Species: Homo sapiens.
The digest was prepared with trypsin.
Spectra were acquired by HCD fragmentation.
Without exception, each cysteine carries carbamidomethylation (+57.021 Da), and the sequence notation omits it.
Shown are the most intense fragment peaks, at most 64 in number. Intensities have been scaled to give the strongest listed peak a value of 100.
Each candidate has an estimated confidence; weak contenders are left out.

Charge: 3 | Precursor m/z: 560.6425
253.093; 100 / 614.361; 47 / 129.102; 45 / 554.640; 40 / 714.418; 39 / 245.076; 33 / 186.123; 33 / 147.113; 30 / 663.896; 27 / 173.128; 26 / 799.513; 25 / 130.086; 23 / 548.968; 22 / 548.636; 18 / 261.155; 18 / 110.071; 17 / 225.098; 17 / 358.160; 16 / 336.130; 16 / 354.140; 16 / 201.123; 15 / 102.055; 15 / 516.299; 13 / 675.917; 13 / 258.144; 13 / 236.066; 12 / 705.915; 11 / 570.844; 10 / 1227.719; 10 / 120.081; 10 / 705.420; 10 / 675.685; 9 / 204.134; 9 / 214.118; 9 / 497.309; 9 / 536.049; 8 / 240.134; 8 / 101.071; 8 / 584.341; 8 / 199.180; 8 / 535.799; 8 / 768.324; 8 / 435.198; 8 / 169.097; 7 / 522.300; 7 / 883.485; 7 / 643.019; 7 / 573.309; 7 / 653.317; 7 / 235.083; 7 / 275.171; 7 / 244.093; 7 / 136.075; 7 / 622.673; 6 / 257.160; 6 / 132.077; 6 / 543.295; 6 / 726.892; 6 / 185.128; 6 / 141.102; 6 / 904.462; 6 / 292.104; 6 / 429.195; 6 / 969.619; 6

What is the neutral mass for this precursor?
From (m/z − 1.00728) × 3 we get 1678.906 Da.

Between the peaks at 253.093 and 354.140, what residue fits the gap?
The interval measures 101.047 and matches threonine (T), residue mass 101.048.

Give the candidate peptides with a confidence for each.
DHTVSGNGLGIRIVGGK (0.99)

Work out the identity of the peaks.
ion	m/z
immonium H	110.071
y1-18	129.102
y1-17	130.086
y1	147.113
int. TV-28	173.128
y2-18	186.123
int. TV	201.123
y2	204.134
int. VGG	214.118
a2	225.098
b2-18	235.083
b2	253.093
y3	261.155
b3-18	336.130
b3	354.140
b4-18	435.198
y16^3+	522.300
parent-18^3+	554.640
y12^2+	570.844
y13^2+	614.361
y14^2+	663.896
y15-18^2+	705.420
y15-18^2+ M+1	705.915
y15^2+	714.418
b8	768.324
y8	799.513
y10	969.619
y13	1227.719